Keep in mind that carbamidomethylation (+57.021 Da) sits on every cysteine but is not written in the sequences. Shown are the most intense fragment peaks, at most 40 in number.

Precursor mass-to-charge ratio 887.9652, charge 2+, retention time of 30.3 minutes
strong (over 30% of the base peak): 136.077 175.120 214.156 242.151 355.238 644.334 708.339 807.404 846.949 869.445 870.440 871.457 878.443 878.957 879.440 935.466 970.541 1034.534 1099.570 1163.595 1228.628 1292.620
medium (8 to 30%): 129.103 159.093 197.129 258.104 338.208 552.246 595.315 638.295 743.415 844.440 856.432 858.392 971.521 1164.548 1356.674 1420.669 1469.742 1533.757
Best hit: QLLQEEVGAVGVETM(ox)R, very strong
Molecular formula: C74H127N21O27S
Calculated monoisotopic mass: 1773.8931 Da
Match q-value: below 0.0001
From protein: Probable D-lactate dehydrogenase, mitochondrial (LDHD, Q86WU2)
Neutral mass: 1773.916 Da
Peak identities:
y1	175.12
a2	214.16
b2	242.15
b3-NH3	338.21
b3	355.24
y4	552.25
b5-NH3	595.32
y12-NH3(2+)	638.30
y6-CH4SO	644.33
y6	708.34
y7	807.40
y8	878.44
prec-H2O(2+)	878.96
prec-NH3(2+)	879.44
y9	935.47
y10-CH4SO	970.54
y10	1034.53
y12-CH4SO	1228.63
y12	1292.62
y13-CH4SO	1356.67
y13	1420.67
y14	1533.76

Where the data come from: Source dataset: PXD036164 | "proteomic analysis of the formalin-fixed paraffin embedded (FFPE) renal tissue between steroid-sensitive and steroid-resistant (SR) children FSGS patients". Sample from Homo sapiens. The sample: material: kidney biopsy, formalin-fixed paraffin-embedded; clinical group: focal segmental glomerulosclerosis (children). Enzyme used for proteolysis: trypsin. Data were collected with HCD fragmentation on Q Exactive HF.